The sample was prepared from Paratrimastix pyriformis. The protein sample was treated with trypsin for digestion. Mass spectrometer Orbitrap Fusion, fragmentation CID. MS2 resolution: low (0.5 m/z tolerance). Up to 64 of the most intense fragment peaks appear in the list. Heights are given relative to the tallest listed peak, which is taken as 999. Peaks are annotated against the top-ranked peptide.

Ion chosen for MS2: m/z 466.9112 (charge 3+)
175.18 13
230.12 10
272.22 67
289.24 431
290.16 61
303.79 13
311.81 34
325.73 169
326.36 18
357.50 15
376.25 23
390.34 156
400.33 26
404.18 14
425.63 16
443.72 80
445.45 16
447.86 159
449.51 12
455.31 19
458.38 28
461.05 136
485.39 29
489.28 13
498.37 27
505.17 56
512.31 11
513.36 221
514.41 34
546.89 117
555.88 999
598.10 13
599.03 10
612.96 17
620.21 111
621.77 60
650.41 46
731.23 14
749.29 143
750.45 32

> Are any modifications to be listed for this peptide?
Yes. What should be reported: a TMT 6/10/11-plex tag on the N-terminus.

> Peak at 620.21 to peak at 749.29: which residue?
The gap equals 129.08 and corresponds to glutamate (E), which has a residue mass of 129.04.

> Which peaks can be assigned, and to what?
272.22 y2-NH3
289.24 y2
325.73 b4 2+
390.34 b5 2+
400.33 b2
443.72 y7 2+
447.86 b6 2+
461.05 precursor-H2O 3+
485.39 a3
498.37 b7 2+
505.17 y4
513.36 b3
514.41 b3 iso1
546.89 b8-H2O 2+
555.88 b8 2+
620.21 y5
650.41 b4
749.29 y6
750.45 y6 iso1

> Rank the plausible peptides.
- [+229.1629]-LGIHEDTDNR (99%)